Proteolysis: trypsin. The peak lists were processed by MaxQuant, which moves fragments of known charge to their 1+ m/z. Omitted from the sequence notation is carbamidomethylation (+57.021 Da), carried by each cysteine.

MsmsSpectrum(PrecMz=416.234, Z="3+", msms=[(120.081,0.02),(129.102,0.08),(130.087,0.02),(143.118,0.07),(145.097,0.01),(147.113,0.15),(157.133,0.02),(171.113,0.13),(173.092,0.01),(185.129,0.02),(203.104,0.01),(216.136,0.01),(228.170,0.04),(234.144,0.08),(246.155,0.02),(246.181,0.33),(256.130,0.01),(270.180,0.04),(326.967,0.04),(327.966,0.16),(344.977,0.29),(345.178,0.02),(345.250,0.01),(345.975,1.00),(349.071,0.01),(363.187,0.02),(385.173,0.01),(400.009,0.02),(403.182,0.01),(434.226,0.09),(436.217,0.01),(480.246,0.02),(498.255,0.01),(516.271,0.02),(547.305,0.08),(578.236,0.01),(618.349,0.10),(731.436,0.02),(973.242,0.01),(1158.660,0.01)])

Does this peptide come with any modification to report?
None.

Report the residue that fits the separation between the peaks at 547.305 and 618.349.
A difference of 71.044 is observed; it matches alanine (A), residue mass 71.037.

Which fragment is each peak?
147.113 y1 +K | 234.144 y2 +S | 363.187 y3 +E | 434.226 y4 +A | 547.305 y5 +L | 618.349 y6 +A | 731.436 y7 +L | 173.092 b2 +AT | 403.182 b4 +TE | 516.271 b5 +L | 129.102 y1-18 | 130.087 y1-17 | 216.136 y2-18 | 345.178 y3-18 | 256.130 b3-18 | 385.173 b4-18 | 498.255 b5-18 | 145.097 a2

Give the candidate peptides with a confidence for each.
* ATTELLALAESK	very strong, 99%

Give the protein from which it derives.
Ribosome-binding protein 1 isoform X1 (LOC118275350, A0A9R0DQW3, Spodoptera frugiperda), residues 43 to 54; number of other genes with the same peptide: 1.

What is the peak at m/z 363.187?
The ion observed at m/z 363.187 is y3. It represents the last 3 residues (ESK), charge 1+.

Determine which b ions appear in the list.
b2, b4 and b5.